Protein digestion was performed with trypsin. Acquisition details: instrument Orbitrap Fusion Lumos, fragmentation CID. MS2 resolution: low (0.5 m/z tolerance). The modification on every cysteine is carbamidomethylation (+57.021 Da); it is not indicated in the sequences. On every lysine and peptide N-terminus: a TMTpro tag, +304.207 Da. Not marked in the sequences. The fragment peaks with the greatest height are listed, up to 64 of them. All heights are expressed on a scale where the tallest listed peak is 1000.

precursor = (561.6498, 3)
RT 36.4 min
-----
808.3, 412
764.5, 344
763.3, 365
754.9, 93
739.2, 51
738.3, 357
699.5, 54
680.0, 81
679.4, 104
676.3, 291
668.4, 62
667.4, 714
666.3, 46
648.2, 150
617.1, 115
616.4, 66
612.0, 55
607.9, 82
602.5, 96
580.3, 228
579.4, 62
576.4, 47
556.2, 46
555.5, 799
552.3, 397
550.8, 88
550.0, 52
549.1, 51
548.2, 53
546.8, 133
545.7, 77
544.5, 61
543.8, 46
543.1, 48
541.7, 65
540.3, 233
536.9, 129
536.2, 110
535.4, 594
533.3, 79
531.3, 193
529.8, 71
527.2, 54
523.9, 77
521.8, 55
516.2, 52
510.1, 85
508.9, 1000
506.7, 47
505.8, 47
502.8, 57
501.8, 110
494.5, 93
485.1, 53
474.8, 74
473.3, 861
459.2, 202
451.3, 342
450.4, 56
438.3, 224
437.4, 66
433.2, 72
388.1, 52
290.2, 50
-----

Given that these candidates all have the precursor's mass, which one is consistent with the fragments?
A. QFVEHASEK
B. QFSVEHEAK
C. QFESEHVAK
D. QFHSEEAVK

Choice A, QFVEHASEK. Matched b and y ions stand at 14 for A, 8 for B, 6 for C and 7 for D.

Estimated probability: 99%
Peak identities: 451.3: y1, 667.4: y3, 738.3: y4, 438.3: y5(2+), 679.4: b3, 808.3: b4, 473.3: b5(2+), 508.9: b6(2+), 607.9: b8-18(2+), 580.3: y2 or b2, 555.5: p-18(3+), 668.4: y3 iso1, 739.2: y4 iso1